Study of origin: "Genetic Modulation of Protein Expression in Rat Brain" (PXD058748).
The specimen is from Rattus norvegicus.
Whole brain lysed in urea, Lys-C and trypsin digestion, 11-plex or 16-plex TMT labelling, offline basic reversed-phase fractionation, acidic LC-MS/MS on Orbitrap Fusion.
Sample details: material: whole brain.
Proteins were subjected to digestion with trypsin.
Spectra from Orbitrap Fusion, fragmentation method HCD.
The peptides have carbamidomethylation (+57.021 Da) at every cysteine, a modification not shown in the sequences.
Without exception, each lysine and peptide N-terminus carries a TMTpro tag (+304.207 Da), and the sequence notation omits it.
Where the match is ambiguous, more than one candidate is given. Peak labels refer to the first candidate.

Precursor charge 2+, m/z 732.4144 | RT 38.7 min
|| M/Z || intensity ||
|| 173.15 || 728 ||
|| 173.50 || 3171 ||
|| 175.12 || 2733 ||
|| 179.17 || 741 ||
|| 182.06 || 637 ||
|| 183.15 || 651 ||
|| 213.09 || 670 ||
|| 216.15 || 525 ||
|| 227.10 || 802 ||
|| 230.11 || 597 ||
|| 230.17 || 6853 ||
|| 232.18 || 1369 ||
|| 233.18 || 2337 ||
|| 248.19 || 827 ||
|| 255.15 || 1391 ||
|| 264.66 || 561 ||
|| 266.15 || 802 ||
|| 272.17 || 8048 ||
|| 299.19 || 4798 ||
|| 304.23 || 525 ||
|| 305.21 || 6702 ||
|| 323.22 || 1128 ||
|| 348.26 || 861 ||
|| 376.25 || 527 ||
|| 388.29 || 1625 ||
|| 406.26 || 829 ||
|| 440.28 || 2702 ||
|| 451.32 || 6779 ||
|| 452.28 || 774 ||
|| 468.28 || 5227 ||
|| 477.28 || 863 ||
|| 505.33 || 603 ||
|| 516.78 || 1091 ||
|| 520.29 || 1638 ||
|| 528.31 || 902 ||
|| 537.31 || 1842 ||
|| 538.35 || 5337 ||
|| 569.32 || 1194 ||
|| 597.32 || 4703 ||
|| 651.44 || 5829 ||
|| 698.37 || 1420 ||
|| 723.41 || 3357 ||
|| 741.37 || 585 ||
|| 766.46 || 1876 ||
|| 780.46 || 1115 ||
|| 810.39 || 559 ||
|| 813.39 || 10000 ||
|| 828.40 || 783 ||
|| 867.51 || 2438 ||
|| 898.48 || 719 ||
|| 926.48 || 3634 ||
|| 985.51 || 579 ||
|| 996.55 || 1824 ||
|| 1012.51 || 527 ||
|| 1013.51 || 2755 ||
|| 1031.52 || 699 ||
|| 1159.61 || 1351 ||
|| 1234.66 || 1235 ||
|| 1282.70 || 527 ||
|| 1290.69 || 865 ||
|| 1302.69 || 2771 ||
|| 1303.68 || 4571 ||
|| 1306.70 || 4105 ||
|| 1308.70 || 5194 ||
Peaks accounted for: 451.32: y1 +K | 538.35: y2 +S | 651.44: y3 +L | 766.46: y4 +D | 867.51: y5 +T | 996.55: y6 +E | 468.28: b1 +Y | 597.32: b2 +E | 698.37: b3 +T | 813.39: b4 +D | 926.48: b5 +L | 1013.51: b6 +S | 440.28: a1 | 569.32: a2 | 898.48: a5 | 985.51: a6 | 723.41: p-H2O(2+) | 305.21: whole tag
Rank 1: YETDLSK
Assignment confidence: 99%
Other contenders: none found
Formula: C53[13C]14H108N10[15N]4O21; Monoisotopic mass: 1462.8165 Da; Precursor mass error: -1.5 ppm; Bonds covered: 6 of 6; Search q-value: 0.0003; Precursor neutral mass: 1462.814 Da; Order not fixed by the main ion series: none